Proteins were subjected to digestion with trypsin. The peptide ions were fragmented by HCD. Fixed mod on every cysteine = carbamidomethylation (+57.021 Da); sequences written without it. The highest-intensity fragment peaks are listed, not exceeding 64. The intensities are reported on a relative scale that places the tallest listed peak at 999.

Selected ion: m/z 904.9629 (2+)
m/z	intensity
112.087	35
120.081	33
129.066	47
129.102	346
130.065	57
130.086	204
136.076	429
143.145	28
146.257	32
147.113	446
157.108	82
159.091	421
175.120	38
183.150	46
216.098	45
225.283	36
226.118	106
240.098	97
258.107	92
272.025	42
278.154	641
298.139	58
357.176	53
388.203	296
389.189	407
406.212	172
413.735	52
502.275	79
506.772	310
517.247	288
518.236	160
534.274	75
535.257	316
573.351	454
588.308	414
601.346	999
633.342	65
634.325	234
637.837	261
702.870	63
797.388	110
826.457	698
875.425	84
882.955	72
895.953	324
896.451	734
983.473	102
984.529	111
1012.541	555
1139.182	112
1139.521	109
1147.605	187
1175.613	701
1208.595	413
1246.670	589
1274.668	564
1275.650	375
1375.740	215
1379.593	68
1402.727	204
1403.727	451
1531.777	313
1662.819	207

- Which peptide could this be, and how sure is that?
  RPTFVPQWYVQ(+0.98)QMK
How sure: 98%

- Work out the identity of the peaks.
  112.087 immonium R-NH3; 120.081 immonium F; 129.102 y1-H2O; 130.086 y1-NH3; 136.076 immonium Y; 147.113 y1; 159.091 immonium W; 226.118 PQ internal; 258.107 Q(+0.98)Q internal; 278.154 y2; 357.176 VQ(+0.98)Q internal; 388.203 y3-H2O; 389.189 y3-NH3; 406.212 y3; 413.735 b7++; 502.275 b4; 506.772 b8++; 517.247 y4-H2O; 518.236 y4-NH3; 535.257 y4; 573.351 a5; 588.308 b9++; 601.346 b5; 634.325 y5; 637.837 b10++; 797.388 y6; 826.457 b7; 895.953 prec-H2O++; 896.451 prec-NH3++; 983.473 y7; 1012.541 b8; 1147.605 a9; 1175.613 b9; 1208.595 y9; 1246.670 a10; 1274.668 b10; 1403.727 b11; 1531.777 b12; 1662.819 b13

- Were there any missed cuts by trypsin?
  None.

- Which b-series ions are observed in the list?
  b4, b5, b7, b8, b9, b10, b11, b12 and b13.